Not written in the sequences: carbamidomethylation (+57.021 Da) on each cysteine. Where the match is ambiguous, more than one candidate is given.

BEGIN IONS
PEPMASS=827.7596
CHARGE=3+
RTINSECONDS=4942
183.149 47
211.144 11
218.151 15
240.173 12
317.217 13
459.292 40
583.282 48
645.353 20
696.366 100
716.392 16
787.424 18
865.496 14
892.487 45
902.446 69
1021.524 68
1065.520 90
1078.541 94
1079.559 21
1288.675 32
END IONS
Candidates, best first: {"ERAPELPVEGPIQYDAAADAAVAK": "confident, 99%"}
Formula: C109H173N29O37; Bonds covered: 14 of 23; Measured neutral mass: 2480.257 Da; Order taken from the database: E1-E5, P7-V8, P11-I12, A18-D19, A23-K24
Fragment annotation:
ion	m/z
internal-LP-CO	183.149
internal-LP	211.144
y_2	218.151
y_3	317.217
y_5	459.292
b_5	583.282
y_7	645.353
b_6	696.366
y_8	716.392
y_9	787.424
b_8	892.487
y_10	902.446
b_9	1021.524
y_11	1065.520
b_10	1078.541
b_12	1288.675

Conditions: Taxonomy: Microbacterium sp. Conditions of this sample: strain: Viu2A. Enzymatic digestion was performed using trypsin. Spectra were acquired on Q Exactive HF.